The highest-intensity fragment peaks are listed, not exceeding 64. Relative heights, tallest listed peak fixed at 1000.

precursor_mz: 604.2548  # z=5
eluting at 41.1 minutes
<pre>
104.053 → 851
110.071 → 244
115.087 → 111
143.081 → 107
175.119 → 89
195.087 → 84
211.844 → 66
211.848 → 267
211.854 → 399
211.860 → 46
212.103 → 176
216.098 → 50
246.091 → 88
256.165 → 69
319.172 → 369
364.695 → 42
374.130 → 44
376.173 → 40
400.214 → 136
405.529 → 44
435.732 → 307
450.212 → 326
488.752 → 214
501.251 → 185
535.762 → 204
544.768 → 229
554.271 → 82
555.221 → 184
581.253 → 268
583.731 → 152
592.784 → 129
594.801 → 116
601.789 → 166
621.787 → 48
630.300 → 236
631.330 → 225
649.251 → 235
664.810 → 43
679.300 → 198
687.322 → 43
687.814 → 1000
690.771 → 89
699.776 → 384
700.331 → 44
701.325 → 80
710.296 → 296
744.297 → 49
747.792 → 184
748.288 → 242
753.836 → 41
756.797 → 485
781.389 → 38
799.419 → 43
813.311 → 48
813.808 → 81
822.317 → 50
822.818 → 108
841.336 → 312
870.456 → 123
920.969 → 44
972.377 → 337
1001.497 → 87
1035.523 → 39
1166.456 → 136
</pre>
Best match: AALTHHPAAMSNGN(deam)MNTMGHMMEMMGSR
Estimated confidence: favoured, 80%
Next best: AALTHHPAAMSNGNMNTMGHMMEMMGSR at M+1, outside chance, 5%; AALTHHPAAMSNGNMN(deam)TMGHMMEMMGSR, outside chance, 5%
Explained peaks (best match): M immonium = 104.053 | H immonium = 110.071 | a(2) = 115.087 | b(2) = 143.081 | y(1) = 175.119 | internal GH = 195.087 | internal NT = 216.098 | internal MN = 246.091 | b(3) = 256.165 | y(3) = 319.172 | b(7)++ = 364.695 | internal SNGN(deam) = 374.130 | internal THH = 376.173 | b(8)++ = 400.214 | b(9)++ = 435.732 | y(4) = 450.212 | b(10)++ = 501.251 | b(11)-H2O++ = 535.762 | b(11)++ = 544.768 | y(9)++ = 555.221 | y(5) = 581.253 | y(10)++ = 583.731 | b(12)-H2O++ = 592.784 | b(12)++ = 601.789 | b(13)-NH3++ = 621.787 | b(13)++ = 630.300 | b(6) = 631.330 | y(11)++ = 649.251 | b(14)-NH3++ = 679.300 | b(14)++ = 687.814 | y(12)-H2O++ = 690.771 | y(12)++ = 699.776 | y(6) = 710.296 | y(13)-H2O++ = 747.792 | y(13)-NH3++ = 748.288 | y(13)++ = 756.797 | b(8) = 799.419 | y(14)-H2O++ = 813.311 | y(14)-NH3++ = 813.808 | y(14)++ = 822.317 | y(7) = 841.336 | b(9) = 870.456 | y(8) = 972.377 | b(10) = 1001.497 | y(10) = 1166.456

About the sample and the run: The sample was obtained from Homo sapiens. The sample: strain: U2OS; material: cells; extract: SUMO-modified peptides enriched; method: Q Exactive HF, fractionated; fraction: fraction 6. Digestion was done with trypsin. Fragmentation type: HCD.